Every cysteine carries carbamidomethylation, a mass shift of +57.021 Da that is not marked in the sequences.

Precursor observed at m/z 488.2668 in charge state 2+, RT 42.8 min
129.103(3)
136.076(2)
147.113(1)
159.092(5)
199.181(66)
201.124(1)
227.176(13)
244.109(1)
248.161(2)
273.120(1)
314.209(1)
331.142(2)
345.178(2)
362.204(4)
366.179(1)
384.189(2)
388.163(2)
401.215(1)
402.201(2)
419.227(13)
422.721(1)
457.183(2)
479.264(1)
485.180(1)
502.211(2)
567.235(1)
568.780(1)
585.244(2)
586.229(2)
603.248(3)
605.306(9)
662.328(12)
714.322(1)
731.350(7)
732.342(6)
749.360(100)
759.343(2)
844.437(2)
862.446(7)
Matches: {"LISGWGNTK": "99%"}
Calculated mass: 974.5185 Da; Error: +0.5 ppm; Bond coverage: 8 of 8; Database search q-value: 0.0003; Peptide ends: one end was not made by the enzyme; Order not fixed by the main ion series: none
Peaks accounted for:
129.103  y1-H2O+
147.113  y1+
159.092  Imm-W
199.181  a2+
201.124  IS internal
227.176  b2+
244.109  GW internal
248.161  y2+
273.120  GNT internal
314.209  b3+
331.142  SGW internal
345.178  y3-NH3+
362.204  y3+
366.179  y7-H2O++
388.163  SGWG internal
401.215  y4-H2O+
402.201  y4-NH3+
419.227  y4+
422.721  y8-H2O++
479.264  parent-H2O++
605.306  y5+
662.328  y6+
731.350  y7-H2O+
749.360  y7+
844.437  y8-H2O+
862.446  y8+

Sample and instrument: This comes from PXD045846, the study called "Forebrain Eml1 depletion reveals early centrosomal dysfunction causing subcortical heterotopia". Organism of origin: Mus musculus. The sample: strain: Neuro2A; material: cells; genotype: BioID-EML1 wild type; treatment: biotin; dose: 0.05 mM; extract: streptavidin pull-down of biotinylated proteins. Proteins were digested with trypsin. The spectra come from Q Exactive, and fragmentation was by HCD.